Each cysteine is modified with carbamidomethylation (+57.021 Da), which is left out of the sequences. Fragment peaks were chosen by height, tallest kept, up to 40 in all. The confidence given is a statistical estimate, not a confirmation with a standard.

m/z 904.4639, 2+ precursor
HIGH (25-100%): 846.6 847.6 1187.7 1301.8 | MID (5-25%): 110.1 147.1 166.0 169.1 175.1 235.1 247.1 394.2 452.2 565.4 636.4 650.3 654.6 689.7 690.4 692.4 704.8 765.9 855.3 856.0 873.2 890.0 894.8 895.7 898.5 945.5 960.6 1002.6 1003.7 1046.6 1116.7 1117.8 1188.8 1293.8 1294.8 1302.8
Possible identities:
1) VM(ox)M(ox)INANGVPIALYNR | confident, 99%
Mods: oxidation on M2 and oxidation on M3
Elemental formula: C78H130N22O23S2
Mass error: +0.7 ppm
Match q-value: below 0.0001
Taxon: Toxoplasma gondii
Precursor neutral mass: 1806.913 Da
Residues whose order the peaks leave open: V1-M2, P10-I11, Y14-N15
Peaks accounted for: [(846.6, "y7"), (847.6, "y7 M+1"), (1187.7, "y11"), (1301.8, "y12"), (394.2, "b3"), (1116.7, "y10"), (1002.6, "y9"), (636.4, "y5"), (565.4, "y4"), (1117.8, "y10 M+1"), (1188.8, "y11 M+1"), (247.1, "b2"), (945.5, "y8"), (1302.8, "y12 M+1"), (692.4, "b6"), (452.2, "y3"), (175.1, "y1")]

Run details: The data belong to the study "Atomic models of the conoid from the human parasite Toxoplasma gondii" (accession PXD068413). Sample origin: Toxoplasma gondii. Protein digestion was performed with trypsin. Run on Orbitrap Eclipse. Expect fragment mass errors of up to 0.5 m/z.